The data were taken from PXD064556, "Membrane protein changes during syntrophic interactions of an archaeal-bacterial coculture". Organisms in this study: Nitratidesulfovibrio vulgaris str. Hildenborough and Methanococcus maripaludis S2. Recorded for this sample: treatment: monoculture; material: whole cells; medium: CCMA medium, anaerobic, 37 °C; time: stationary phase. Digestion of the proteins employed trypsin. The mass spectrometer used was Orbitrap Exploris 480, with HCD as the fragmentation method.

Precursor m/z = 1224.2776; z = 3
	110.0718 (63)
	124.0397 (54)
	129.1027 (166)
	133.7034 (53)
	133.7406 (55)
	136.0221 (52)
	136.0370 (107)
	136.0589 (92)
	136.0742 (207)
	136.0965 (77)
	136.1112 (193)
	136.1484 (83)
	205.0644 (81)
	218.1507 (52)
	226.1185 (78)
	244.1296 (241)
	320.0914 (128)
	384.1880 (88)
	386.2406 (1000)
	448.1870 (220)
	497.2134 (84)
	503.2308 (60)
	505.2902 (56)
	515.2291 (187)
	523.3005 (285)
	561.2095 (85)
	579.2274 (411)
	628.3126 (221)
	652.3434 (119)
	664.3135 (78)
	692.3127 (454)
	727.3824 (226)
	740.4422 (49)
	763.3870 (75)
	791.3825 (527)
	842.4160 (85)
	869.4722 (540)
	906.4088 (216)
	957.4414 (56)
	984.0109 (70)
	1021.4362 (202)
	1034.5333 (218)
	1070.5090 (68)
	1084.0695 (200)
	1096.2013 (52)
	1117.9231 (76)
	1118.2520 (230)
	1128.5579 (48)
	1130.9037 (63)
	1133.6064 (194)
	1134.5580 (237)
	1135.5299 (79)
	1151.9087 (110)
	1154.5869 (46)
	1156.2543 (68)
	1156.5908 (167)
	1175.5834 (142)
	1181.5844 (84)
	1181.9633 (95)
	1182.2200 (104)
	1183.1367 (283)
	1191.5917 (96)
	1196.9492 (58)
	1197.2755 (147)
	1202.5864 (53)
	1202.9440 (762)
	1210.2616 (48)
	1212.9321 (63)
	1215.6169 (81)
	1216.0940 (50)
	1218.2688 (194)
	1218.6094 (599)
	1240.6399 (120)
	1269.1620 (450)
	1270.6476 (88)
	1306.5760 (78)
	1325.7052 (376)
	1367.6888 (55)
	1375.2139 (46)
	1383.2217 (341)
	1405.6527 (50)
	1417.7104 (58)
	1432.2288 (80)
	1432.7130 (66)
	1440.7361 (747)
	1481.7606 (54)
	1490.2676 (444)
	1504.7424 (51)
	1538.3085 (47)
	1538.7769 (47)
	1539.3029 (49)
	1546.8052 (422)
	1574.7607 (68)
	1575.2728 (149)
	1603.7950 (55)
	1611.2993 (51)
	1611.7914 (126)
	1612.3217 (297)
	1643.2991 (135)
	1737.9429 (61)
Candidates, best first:
#1 GM[+15.9949]DKMLVDDLGDVVVTNDGVTILREMSVEHPAAK | confident, 99%
Modifications: oxidation on M2
Molecular formula: C155H260N42O54S3
Calculated mass: 3669.8052 Da
Error: +1.6 ppm
Bond coverage: 20 of 33
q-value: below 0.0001
Assigned peaks:
110.07 → H immonium
129.10 → y1-H2O
205.06 → b2
218.15 → y2
244.13 → int. DK
320.09 → b3
384.19 → b4-CH4SO
386.24 → y4
448.19 → b4
515.23 → b5-CH4SO
523.30 → y5
561.21 → b5-H2O
579.23 → b5
628.31 → b6-CH4SO
652.34 → y6
664.31 → a6
692.31 → b6
727.38 → b7-CH4SO
763.39 → a7
791.38 → b7
842.42 → b8-CH4SO
869.47 → y16 2+
906.41 → b8
957.44 → b9-CH4SO
984.01 → y18 2+
1021.44 → b9
1034.53 → y19 2+
1084.07 → y20 2+
1117.92 → y31 3+
1118.25 → y31 3+ 13C
1133.61 → y21 2+
1156.25 → y32 3+
1156.59 → y32 3+ 13C
1183.14 → y22 2+
1202.94 → precursor-CH4SO 3+
1218.27 → precursor-H2O 3+
1218.61 → precursor-NH3 3+
1240.64 → y23 2+
1269.16 → y24 2+
1306.58 → b12
1325.71 → y25 2+
1383.22 → y26 2+
1405.65 → b13
1432.23 → y27-NH3 2+
1440.74 → y27 2+
1481.76 → y28-NH3 2+
1490.27 → y28 2+
1538.31 → y29-NH3 2+
1546.81 → y29 2+
1574.76 → b29 2+
1575.27 → b29 2+ 13C
1603.80 → b15
1612.32 → y30 2+
1643.30 → b30 2+
1737.94 → y16